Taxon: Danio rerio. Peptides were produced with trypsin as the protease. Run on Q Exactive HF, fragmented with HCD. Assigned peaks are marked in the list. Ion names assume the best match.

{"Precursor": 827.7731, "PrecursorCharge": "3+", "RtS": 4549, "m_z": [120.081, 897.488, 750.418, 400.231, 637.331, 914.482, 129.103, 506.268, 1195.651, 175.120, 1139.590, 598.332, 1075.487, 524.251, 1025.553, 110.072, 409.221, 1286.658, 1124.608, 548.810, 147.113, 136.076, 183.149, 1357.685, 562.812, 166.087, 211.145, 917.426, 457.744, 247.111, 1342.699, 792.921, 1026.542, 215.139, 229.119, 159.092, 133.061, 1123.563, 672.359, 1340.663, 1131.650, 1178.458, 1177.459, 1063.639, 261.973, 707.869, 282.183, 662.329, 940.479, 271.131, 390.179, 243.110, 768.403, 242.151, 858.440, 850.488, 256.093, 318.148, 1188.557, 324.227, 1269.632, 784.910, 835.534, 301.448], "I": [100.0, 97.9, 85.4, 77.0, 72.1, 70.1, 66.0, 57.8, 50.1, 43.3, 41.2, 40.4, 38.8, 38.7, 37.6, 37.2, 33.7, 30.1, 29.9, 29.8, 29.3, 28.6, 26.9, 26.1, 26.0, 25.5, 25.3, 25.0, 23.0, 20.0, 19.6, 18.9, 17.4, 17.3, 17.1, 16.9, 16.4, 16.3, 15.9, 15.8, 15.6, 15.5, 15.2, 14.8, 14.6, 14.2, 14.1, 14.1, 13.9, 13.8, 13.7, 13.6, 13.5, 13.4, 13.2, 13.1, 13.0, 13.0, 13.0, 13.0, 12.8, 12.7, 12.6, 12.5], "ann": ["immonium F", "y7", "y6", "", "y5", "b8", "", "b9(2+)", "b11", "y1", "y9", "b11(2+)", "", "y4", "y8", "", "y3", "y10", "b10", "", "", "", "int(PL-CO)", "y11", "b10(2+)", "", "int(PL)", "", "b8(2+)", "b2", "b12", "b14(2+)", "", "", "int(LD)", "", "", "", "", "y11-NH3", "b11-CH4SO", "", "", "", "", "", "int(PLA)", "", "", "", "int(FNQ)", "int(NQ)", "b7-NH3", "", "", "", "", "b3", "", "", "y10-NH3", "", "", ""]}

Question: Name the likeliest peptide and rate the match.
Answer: VM[Oxidation]ALRPTEPLAFNQFLLDSFR
Probability: 99%

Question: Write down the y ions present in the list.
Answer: y1, y3, y4, y5, y6, y7, y8, y9, y10 and y11.